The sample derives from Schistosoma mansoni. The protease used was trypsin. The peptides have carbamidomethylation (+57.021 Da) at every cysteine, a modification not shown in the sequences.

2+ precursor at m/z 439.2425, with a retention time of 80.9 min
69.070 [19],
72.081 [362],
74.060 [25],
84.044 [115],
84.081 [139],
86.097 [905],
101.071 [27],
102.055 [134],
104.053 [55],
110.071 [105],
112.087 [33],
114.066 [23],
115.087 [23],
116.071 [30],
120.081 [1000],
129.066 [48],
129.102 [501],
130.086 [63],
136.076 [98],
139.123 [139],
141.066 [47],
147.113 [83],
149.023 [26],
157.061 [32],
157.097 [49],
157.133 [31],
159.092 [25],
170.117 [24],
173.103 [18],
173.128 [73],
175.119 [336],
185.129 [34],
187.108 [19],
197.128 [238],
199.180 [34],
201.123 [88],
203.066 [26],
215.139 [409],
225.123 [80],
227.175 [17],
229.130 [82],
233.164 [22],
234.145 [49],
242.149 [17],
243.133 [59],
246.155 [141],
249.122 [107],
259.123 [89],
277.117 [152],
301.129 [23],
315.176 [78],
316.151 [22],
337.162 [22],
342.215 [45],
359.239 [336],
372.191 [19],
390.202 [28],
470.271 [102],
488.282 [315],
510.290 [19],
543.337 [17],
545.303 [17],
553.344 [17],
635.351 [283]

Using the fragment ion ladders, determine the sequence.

Charge 2+ and m/z 439.2425 put the neutral mass of the precursor at 876.470 Da.

In the y series, reading runs from the C-terminus and begins at water plus a proton (19.018):
y1 175.119: +156.101 = R
y2 246.155: +71.036 = A
y3 359.239: +113.084 = L/I
y4 488.282: +129.043 = E
y5 635.351: +147.069 = F
Delta mass, final y ion to intact peptide (MH+): 242.13 = possibly E + L/I, or K + N (order not shown)

b ladder, read from the N-terminal end, beginning with a proton (1.007):
b2 243.133: +242.126 = possibly E + L/I, or K + N (order not shown)
b3 390.202: +147.069 = F

Putting the steps together: [242.126 Da]FELAR. This is not a full sequence. L is written for L/I.

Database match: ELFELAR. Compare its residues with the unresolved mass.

- EL: calculated 242.127, observed 242.126
The whole peptide comes to 876.471 Da, against 876.470 measured.

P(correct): 99%
Fragment ions:
immonium F 120.081
immonium L/I 86.097
a2 215.139
y1 175.119
y3 359.239
y4 488.282
y5 635.351
int FE 277.117
y2 246.155
a1 102.055
immonium E-H2O 84.044
int FE-CO 249.122
y4-H2O 470.271
y2-NH3 229.130
b2-H2O 225.123
b2 243.133
y3-NH3 342.215
int LA 185.129
immonium R-NH3 112.087
int LA-CO 157.133
b3 390.202
b3-H2O 372.191